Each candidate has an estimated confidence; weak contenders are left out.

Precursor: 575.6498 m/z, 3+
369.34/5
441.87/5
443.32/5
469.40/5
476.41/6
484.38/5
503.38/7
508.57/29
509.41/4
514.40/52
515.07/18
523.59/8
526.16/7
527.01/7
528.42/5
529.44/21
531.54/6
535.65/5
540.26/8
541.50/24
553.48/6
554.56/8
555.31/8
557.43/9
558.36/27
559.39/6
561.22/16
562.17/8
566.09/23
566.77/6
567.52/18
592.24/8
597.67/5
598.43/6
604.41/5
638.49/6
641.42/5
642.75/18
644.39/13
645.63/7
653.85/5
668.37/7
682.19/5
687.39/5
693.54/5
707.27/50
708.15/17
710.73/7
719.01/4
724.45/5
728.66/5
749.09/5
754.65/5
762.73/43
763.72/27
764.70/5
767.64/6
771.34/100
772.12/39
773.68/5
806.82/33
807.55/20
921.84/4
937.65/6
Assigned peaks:
y5	644.39
y8^2	529.44
y10^2	642.75
y11^2	707.27
y12^2	771.34
y12^3	514.40
y13^2	806.82
b6	668.37
b9^2	541.50
Top candidate: LAQELIHFELQVER (secure, 99%)
Modified residues: none
Elemental formula: C78H125N21O23
Precursor error: +1.1 ppm
Protein match: Rho GTPase-activating protein 44 (Arhgap44, Q5SSM3)
Position in protein: 105-118
Organism: Mus musculus
Order taken from the database: H7-E9, L10-R14

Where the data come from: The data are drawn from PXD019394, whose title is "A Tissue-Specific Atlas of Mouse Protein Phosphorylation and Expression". Biological source: Mus musculus. Sample details: run type: fraction series; material: brain; extract: whole proteome, in-gel tryptic digest; fraction: 5. Proteins were cut into peptides with trypsin. Spectra were recorded on LTQ Orbitrap using CID fragmentation. Fragment tolerance: 0.5 m/z.